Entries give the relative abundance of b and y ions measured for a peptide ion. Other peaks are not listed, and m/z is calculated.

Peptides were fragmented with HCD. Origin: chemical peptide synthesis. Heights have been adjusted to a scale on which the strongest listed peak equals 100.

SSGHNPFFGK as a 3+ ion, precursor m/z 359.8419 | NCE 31
147.1128	100	y1
175.0713	32	b2
204.1343	71	y2
290.6273	7	b6 2+
298.1656	40	y5 2+
351.2027	69	y3
369.1517	5	b4
423.7165	12	y7 2+
452.2272	30	y8 2+
483.1946	13	b5
495.7432	51	y9 2+
498.2711	28	y4
595.3239	49	y5
709.3668	26	y6

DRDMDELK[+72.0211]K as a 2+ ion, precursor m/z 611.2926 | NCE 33
147.1128	58	y1
272.1353	7	b2
347.2289	72	y2
387.1623	8	b3
460.3130	15	y3
518.2028	8	b4
538.2399	2	b8 2+
553.7792	46	y8 2+
589.3555	14	y4
633.2297	67	b5
704.3825	5	y5
762.2723	98	b6
835.4230	9	y6
875.3564	100	b7
950.4500	10	y7
1075.4724	63	b8

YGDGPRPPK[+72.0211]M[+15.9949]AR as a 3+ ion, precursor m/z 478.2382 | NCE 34
175.1190	16	y1
221.0921	22	b2
246.1561	5	y2
336.1190	6	b3
393.1915	2	y3
394.2102	8	y6 2+
472.2607	1	y7 2+
520.7871	16	y8 2+
549.2979	100	y9 2+
593.3076	2	y4
606.8113	28	y10 2+
635.3221	92	y11 2+
646.2944	1	b6
690.3604	2	y5
787.4131	17	y6
840.3999	1	b8

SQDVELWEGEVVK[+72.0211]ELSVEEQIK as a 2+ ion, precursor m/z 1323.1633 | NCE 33
147.1128	17	y1
216.0979	67	b2
331.1248	100	b3
430.1932	23	b4
517.2980	33	y4
559.2358	34	b5
646.3406	47	y5
672.3199	31	b6
745.4091	22	y6
832.4411	84	y7
945.5251	37	y8
1074.5677	48	y9
1274.6838	57	y10
1373.7522	52	y11
1787.9272	19	y15

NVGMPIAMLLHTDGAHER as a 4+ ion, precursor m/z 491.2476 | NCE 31
175.1190	55	y1
214.1186	94	b2
271.1401	41	b3
285.1432	7	y5 2+
304.1616	5	y2
402.1806	6	b4
427.2119	1	y11 3+
441.2205	8	y3
461.7099	37	y8 2+
512.2576	2	y4
518.2520	9	y9 2+
520.9366	62	y14 3+
569.2791	35	y5
574.7940	24	y10 2+
583.6239	5	y16 3+
640.3142	34	y11 2+
675.8328	100	y12 2+
684.3060	19	y6
697.3520	1	b13 2+
732.3748	53	y13 2+
761.3812	5	b15 2+
780.9012	39	y14 2+
785.3536	38	y7
922.4126	27	y8
1035.4966	12	y9
1148.5807	6	y10
1350.6583	4	y12

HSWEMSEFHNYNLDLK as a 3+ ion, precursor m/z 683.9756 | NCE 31
147.1128	100	y1
225.0982	65	b2
260.1969	87	y2
336.1339	4	b5 2+
375.2238	22	y3
411.1775	12	b3
488.3079	5	y4
508.7616	10	y8 2+
540.2201	8	b4
582.2958	13	y9 2+
586.2349	8	b9 2+
671.2606	11	b5
690.3331	6	y11 2+
724.7880	7	b11 2+
755.8534	4	y12 2+
765.4141	5	y6
781.8095	9	b12 2+
820.3747	8	y13 2+
838.3516	6	b13 2+
879.4570	20	y7
895.8650	17	b14 2+
913.4143	7	y14 2+
952.4070	3	b15 2+
956.9304	5	y15 2+
1016.5160	12	y8
1034.4037	18	b8
1163.5844	11	y9
1379.6591	1	y11
1510.6995	5	y12
1562.6117	1	b12
1639.7421	1	y13

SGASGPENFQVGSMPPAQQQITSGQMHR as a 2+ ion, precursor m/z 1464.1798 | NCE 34
175.1190	16	y1
312.1779	11	y2
443.2184	8	y3
586.2467	8	b7
628.2984	19	y5
700.2897	8	b8
715.3304	22	y6
789.8939	17	y14 2+
816.3781	28	y7
847.3581	13	b9
929.4622	22	y8
975.4166	10	b10
1057.5208	10	y9
1185.5793	14	y10
1313.6379	10	y11
1384.6750	7	y12
1481.7278	21	y13
1578.7805	100	y14
1853.8745	33	y17
1952.9429	9	y18

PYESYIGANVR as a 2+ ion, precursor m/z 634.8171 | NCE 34
175.1190	17	y1
261.1234	44	b2
274.1874	3	y2
388.2303	4	y3
390.1660	23	b3
459.2674	5	y4
477.1980	9	b4
516.2889	50	y5
629.3729	41	y6
640.2613	3	b5
753.3454	1	b6
792.4363	33	y7
879.4683	80	y8
1008.5109	100	y9
1171.5742	62	y10

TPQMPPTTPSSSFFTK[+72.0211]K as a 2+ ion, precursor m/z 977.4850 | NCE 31
147.1128	13	y1
199.1077	16	b2
327.1663	41	b3
347.2289	18	y2
448.2766	12	y3
458.2068	59	b4
502.2584	6	y8 2+
595.3450	11	y4
651.8325	1	y11 2+
652.3123	1	b6
700.3588	14	y12 2+
742.4134	2	y5
748.8852	100	y13 2+
814.4055	6	y14 2+
854.4077	16	b8
916.4775	4	y7
1003.5095	4	y8
1100.5623	21	y9
1125.5245	4	b11
1201.6100	7	y10
1212.5565	1	b12
1302.6576	5	y11
1359.6249	3	b13
1399.7103	10	y12
1496.7632	69	y13
1506.6934	1	b14
1627.8036	1	y14

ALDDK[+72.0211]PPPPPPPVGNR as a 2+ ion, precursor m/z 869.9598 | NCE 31
175.1190	23	y1
185.1284	9	b2
289.1619	3	y2
300.1554	10	b3
346.1833	4	y3
415.1823	13	b4
417.2350	33	y8 2+
465.7614	61	y9 2+
502.2584	20	b9 2+
514.2878	37	y10 2+
542.3045	8	y5
562.8142	100	y11 2+
599.3112	1	b11 2+
615.2985	12	b5
639.3573	3	y6
697.3718	10	b13 2+
712.3512	1	b6
736.4100	22	y7
833.4628	17	y8
930.5156	44	y9
1027.5684	70	y10
1124.6211	86	y11
1324.7372	1	y12

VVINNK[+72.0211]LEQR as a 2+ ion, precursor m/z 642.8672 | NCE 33
175.1190	53	y1
199.1441	62	b2
303.1775	26	y2
312.2282	5	b3
432.2201	17	y3
545.3042	31	y4
745.4203	17	y5
859.4632	39	y6
973.5061	100	y7
1086.5902	91	y8
1185.6586	4	y9

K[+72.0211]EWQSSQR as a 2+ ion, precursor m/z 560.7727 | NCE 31
175.1190	29	y1
303.1775	5	y2
330.1660	45	b2
366.1716	1	b5 2+
390.2096	21	y3
396.1934	1	y6 2+
477.2416	36	y4
516.2453	15	b3
605.3002	30	y5
644.3038	2	b4
791.3795	100	y6
818.3679	1	b6
920.4221	25	y7
946.4265	1	b7

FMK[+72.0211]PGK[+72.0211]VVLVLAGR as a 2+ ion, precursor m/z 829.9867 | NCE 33
175.1190	5	y1
232.1404	2	y2
279.1162	5	b2
303.1775	4	y3
416.2616	8	y4
479.2323	19	b3
515.3300	6	y5
590.8743	7	y11 2+
628.4141	9	y6
633.3065	1	b5
690.9323	4	y12 2+
727.4825	13	y7
826.5509	14	y8
833.4226	1	b6
1026.6670	4	y9
1083.6885	11	y10
1180.7412	100	y11
1380.8573	5	y12

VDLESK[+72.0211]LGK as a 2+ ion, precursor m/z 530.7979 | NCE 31
147.1128	18	y1
204.1343	36	y2
215.1026	94	b2
317.2183	40	y3
328.1867	15	b3
367.2082	1	y6 2+
423.7502	13	y7 2+
429.2344	3	b7 2+
517.3344	22	y4
604.3665	90	y5
733.4091	90	y6
846.4931	100	y7
914.4829	1	b8
961.5201	88	y8